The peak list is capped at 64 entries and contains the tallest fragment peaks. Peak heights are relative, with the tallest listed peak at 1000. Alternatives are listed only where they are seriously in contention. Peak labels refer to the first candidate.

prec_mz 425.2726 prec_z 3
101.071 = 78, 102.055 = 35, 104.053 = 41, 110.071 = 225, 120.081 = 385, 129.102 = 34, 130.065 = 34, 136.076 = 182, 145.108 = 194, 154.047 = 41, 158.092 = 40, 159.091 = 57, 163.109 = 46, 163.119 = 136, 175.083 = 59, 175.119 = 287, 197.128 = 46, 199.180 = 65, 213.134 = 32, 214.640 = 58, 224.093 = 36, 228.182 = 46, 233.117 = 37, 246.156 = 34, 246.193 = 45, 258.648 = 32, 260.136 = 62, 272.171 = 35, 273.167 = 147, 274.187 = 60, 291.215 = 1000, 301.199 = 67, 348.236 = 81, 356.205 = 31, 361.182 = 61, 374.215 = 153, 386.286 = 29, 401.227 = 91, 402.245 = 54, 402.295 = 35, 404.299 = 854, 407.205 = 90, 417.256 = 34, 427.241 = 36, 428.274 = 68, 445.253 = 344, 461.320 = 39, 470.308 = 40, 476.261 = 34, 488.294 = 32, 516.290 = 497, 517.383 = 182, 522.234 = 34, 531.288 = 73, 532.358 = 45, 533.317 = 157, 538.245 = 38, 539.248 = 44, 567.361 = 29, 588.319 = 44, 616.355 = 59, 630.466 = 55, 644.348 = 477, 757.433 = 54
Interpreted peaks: 291.215 -> y1 +K[+144.1021]; 404.299 -> y2 +L; 517.383 -> y3 +I; 630.466 -> y4 +L; 273.167 -> b1 +[+144.1021]-Q; 374.215 -> b2 +T; 445.253 -> b3 +A; 516.290 -> b4 +A; 644.348 -> b5 +Q; 757.433 -> b6 +L; 274.187 -> y1-NH3; 386.286 -> y2-H2O; 356.205 -> b2-H2O; 427.241 -> b3-H2O; 417.256 -> a3; 488.294 -> a4; 616.355 -> a5; 101.071 -> Q immonium; 145.108 -> tag ion
Shortlist:
1. [+144.1021]-QTAAQLILK[+144.1021]: confident, 99%
Chemical formula: C52[13C]6H104N14[15N]2O15
Theoretical neutral mass: 1272.8009 Da
Error: -3.9 ppm
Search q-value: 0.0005
Protein match: Core histone macro-H2A.1 (Macroh2a1, Q9QZQ8)

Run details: Sample origin: Mus musculus. The sample: material: sperm; itraq mix: Cmtm4 knockout and wild type. Proteins were digested with trypsin. These spectra were measured on Q Exactive.